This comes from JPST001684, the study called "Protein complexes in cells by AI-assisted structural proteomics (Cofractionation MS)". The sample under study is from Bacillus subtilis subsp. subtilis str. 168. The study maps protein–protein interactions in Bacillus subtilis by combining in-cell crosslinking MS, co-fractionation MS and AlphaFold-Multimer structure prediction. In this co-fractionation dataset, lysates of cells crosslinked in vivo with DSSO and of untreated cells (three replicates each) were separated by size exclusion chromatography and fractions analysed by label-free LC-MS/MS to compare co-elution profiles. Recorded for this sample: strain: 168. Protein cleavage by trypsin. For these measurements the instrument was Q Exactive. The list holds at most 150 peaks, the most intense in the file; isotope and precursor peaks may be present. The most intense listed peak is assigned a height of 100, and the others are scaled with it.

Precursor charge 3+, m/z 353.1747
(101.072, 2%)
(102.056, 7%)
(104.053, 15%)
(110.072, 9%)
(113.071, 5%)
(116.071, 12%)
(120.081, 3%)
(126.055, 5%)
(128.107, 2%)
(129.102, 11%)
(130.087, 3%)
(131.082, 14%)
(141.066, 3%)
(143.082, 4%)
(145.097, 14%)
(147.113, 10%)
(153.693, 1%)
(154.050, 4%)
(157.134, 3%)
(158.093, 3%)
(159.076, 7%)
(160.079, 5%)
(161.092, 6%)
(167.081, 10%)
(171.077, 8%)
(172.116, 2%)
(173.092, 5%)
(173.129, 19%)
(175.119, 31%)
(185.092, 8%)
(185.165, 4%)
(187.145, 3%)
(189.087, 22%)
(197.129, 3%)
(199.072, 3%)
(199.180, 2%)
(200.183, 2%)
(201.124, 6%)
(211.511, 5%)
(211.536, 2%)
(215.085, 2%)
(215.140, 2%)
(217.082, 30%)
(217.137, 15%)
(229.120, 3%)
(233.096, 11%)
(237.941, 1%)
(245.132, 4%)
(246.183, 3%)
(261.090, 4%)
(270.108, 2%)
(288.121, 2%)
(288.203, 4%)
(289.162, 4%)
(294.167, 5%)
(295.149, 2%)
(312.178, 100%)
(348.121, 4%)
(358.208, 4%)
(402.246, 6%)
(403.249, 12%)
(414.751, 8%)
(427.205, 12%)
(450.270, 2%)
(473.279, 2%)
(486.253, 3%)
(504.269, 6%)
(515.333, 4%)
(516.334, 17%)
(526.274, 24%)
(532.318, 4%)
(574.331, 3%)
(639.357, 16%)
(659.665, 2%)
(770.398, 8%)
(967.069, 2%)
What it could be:
* ASEMIVDHR	confident, 99%
Modifications: none
Formula: C43H72N14O15S
Precursor mass error: +0.0 ppm
Matched intensity: 57%
Protein: UPF0358 protein YlaN (ylaN, O07638)
Species: Bacillus subtilis
Measured neutral mass: 1056.502 Da
Order not shown by the fragments: A1-S2
Annotation: {"102.06": "imm. E", "104.05": "imm. M", "110.07": "imm. H", "131.08": "a2+", "141.07": "b2-H2O+", "158.09": "y1-NH3+", "159.08": "b2+", "175.12": "y1+", "189.09": "internal SE-CO", "199.07": "internal SE-H2O", "217.08": "internal SE", "217.14": "internal MI-CO", "233.10": "internal EM-CO", "245.13": "internal MI", "261.09": "internal EM", "270.11": "b3-H2O+", "288.12": "b3+", "294.17": "y2-H2O+", "295.15": "y2-NH3+", "312.18": "y2+", "348.12": "internal SEM", "427.21": "y3+", "526.27": "y4+", "639.36": "y5+", "770.40": "y6+"}